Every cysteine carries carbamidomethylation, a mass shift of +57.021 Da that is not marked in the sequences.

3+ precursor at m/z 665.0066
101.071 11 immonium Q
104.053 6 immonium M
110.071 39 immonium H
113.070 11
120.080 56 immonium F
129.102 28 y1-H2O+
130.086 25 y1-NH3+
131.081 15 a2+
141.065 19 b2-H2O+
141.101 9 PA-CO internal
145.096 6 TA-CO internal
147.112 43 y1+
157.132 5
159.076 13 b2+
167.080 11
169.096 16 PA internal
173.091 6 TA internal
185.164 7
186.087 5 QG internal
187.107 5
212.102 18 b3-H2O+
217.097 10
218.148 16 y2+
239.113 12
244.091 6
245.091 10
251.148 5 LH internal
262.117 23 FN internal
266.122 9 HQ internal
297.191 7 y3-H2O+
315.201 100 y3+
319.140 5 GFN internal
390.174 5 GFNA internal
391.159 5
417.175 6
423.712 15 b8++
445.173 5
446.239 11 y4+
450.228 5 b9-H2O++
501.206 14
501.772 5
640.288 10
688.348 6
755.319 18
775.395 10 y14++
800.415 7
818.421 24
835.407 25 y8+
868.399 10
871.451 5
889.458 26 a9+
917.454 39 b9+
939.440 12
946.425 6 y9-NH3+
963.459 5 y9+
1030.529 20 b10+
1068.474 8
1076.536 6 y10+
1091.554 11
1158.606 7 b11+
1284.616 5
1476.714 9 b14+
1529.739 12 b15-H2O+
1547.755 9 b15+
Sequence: GTATLHQHALQGFNAMPAK
ID confidence: 0.50
Other candidates: GTATLHQHAIQGFNAMPAK (0.50)
Neutral mass: 1991.998 Da

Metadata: Protease: trypsin. Instrument | Q Exactive. Fragment peaks have been charge-reduced to 1+ wherever their charge could be determined.